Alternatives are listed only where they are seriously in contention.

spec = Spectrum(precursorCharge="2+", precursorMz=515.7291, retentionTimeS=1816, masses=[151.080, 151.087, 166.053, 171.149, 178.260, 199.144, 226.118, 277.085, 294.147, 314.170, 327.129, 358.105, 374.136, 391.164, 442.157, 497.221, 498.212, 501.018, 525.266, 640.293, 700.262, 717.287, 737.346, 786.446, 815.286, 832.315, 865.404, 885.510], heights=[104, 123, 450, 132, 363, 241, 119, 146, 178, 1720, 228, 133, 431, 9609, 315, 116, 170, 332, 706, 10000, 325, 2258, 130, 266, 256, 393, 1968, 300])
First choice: VVDPNDPQM(ox) (confident, 99%)
Modifications: oxidation on M9 | Calculated monoisotopic mass: 1029.4437 Da | Backbone bonds with an ion: 6 of 8 | Species: Homo sapiens | Stretches of unproven order: P4-N5
Peak identities:
| m/z | ion |
|---|---|
| 166.053 | y1 |
| 391.164 | y3 |
| 717.287 | y6 |
| 832.315 | y7 |
| 199.144 | b2 |
| 314.170 | b3 |
| 525.266 | b5 |
| 640.293 | b6 |
| 737.346 | b7 |
| 865.404 | b8 |
| 277.085 | y2-NH3 |
| 374.136 | y3-NH3 |
| 700.262 | y6-NH3 |
| 815.286 | y7-NH3 |
| 171.149 | a2 |
| 226.118 | internal PQ |
| 327.129 | internal DPN |
| 442.157 | internal DPND |

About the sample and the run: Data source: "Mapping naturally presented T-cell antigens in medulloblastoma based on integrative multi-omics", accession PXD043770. Sample species: Homo sapiens. Recorded for this sample: material: brain tumor tissue; clinical group: medulloblastoma; extract: HLA class I immunoprecipitation (W6/32). These are peptides measured without any protease digest. Instrument and fragmentation method: Orbitrap Fusion Lumos, CID.